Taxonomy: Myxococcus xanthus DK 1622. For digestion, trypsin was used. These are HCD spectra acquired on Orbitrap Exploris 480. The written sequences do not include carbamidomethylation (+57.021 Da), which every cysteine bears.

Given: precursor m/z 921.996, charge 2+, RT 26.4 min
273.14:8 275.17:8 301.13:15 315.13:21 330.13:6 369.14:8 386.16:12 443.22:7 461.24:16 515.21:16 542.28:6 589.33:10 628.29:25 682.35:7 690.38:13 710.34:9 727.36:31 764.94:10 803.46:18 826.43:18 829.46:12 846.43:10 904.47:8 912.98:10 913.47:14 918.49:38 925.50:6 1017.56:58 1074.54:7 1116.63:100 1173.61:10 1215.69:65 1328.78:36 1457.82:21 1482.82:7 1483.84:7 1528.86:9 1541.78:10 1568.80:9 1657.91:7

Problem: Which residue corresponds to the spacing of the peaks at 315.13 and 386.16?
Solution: The gap is 71.03, which matches alanine (A), residue mass 71.04.

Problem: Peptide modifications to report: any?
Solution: No modifications to list.

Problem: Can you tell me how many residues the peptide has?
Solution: Residue count: 17.

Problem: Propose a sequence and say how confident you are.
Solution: GQEAELVVVDLTKGEQK
Confidence: confident

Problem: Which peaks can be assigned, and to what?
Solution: y2 = 275.17, b3 = 315.13, int. EAE = 330.13, b4-NH3 = 369.14, b4 = 386.16, int. EAEL = 443.22, y4 = 461.24, b5 = 515.21, y5 = 589.33, b6 = 628.29, y6 = 690.38, b7-NH3 = 710.34, b7 = 727.36, y14 2+ = 764.94, y7 = 803.46, b8 = 826.43, y15 2+ = 829.46, precursor-NH3 2+ = 913.47, y8 = 918.49, b9 = 925.50, y9 = 1017.56, y10 = 1116.63, y11 = 1215.69, y12 = 1328.78, y13 = 1457.82, y14 = 1528.86, b15 = 1568.80, y15 = 1657.91

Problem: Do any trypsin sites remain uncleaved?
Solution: The missed-cleavage count is 1, with no cut after K13.